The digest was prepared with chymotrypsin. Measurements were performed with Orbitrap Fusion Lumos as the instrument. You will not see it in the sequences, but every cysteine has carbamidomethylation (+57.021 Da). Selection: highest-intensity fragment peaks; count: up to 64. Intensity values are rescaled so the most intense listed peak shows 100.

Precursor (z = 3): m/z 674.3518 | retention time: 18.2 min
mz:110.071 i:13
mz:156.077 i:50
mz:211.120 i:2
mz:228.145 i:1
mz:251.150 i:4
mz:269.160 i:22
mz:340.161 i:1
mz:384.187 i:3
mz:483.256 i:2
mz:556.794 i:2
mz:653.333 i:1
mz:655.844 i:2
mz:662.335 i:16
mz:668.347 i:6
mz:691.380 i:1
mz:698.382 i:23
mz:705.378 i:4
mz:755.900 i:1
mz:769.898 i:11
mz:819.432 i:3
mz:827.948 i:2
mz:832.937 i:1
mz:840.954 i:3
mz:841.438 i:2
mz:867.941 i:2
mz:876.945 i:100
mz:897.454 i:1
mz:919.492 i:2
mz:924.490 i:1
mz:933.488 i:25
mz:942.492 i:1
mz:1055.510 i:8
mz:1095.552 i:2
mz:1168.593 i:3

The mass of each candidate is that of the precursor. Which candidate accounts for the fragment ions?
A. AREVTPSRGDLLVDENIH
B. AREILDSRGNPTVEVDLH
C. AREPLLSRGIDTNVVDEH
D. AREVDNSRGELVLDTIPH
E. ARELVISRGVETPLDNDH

Candidate B.

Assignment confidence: firm, 99%
Annotation: y1 156.077 | y2 269.160 | y3 384.187 | y4 483.256 | y12(2+) 662.335 | y15(2+) 832.937 | y16(2+) 897.454 | b2 228.145 | b6 698.382 | b10(2+) 556.794 | b12(2+) 655.844 | b13(2+) 705.378 | b14(2+) 769.898 | b15(2+) 819.432 | b16(2+) 876.945 | b17(2+) 933.488 | y2-H2O 251.150 | y12-H2O(2+) 653.333 | b2-NH3 211.120 | b3-NH3 340.161 | b8-NH3 924.490 | b10-NH3 1095.552 | b16-H2O(2+) 867.941 | precursor-H2O(3+) 668.347 | imm(H) 110.071